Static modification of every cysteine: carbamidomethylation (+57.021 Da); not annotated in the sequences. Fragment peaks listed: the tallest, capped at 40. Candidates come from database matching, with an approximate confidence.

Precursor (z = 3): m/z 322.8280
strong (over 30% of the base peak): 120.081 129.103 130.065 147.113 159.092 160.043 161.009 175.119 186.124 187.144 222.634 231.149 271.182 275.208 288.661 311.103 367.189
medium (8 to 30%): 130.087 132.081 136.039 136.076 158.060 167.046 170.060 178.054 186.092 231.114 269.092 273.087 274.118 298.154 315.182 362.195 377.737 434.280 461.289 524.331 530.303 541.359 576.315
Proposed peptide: NEFDWKK (confident)
Mods: none; Formula: C45H63N11O13; Mass error: +1.5 ppm; Share of listed intensity explained: 40%; Bonds covered: 5 of 6; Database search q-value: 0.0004; From protein: Epoxide hydrolase 1 (EPHX1, P07099); Position in protein: 99-105; Taxon: Homo sapiens; Measured neutral mass: 965.462 Da; Order not shown by the fragments: N1-E2
Marked peaks: {"147.113": "y(1)", "275.208": "y(2)", "461.289": "y(3)", "231.149": "y(3)(2+)", "576.315": "y(4)", "288.661": "y(4)(2+)", "362.195": "y(5)(2+)", "129.103": "y(1)-H2O", "130.087": "y(1)-NH3", "222.634": "y(3)-NH3(2+)", "120.081": "F immonium", "159.092": "W immonium"}

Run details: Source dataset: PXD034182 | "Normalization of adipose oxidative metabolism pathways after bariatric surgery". The biological source of the sample is Homo sapiens. Sample conditions: material: subcutaneous abdominal adipose tissue; clinical group: morbid obesity; time: baseline (at surgery). Proteins were digested with trypsin. Spectra were recorded on Q Exactive HF using HCD fragmentation.